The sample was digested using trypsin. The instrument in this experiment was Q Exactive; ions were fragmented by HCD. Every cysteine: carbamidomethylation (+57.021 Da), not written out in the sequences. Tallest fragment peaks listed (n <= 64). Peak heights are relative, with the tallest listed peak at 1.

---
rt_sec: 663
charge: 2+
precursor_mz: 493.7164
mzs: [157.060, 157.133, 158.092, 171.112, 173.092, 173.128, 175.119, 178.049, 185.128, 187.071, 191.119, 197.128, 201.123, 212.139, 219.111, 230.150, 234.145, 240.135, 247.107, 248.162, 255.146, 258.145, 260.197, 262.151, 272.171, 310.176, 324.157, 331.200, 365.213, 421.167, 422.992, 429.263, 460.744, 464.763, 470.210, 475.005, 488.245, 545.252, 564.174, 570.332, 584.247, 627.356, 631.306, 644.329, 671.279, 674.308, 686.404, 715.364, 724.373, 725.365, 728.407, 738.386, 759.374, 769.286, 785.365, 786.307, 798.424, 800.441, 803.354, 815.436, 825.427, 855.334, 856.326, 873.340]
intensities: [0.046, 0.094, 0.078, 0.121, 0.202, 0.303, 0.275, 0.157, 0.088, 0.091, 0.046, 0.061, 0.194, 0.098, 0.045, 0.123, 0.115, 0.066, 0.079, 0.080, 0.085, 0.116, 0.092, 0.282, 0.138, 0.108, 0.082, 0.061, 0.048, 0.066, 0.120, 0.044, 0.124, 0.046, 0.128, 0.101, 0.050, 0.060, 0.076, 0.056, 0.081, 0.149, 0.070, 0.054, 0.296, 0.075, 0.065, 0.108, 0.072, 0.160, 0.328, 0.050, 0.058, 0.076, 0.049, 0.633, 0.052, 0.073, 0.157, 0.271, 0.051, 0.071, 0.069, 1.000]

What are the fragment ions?
310.18 y2 | 470.21 y3 | 584.25 y4 | 671.28 y5 | 786.31 y6 | 873.34 y7 | 201.12 b2 | 769.29 y6-NH3 | 855.33 y7-H2O | 173.13 a2

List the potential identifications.
LSDSNCYK [99%]

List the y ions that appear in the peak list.
y2, y3, y4, y5, y6 and y7.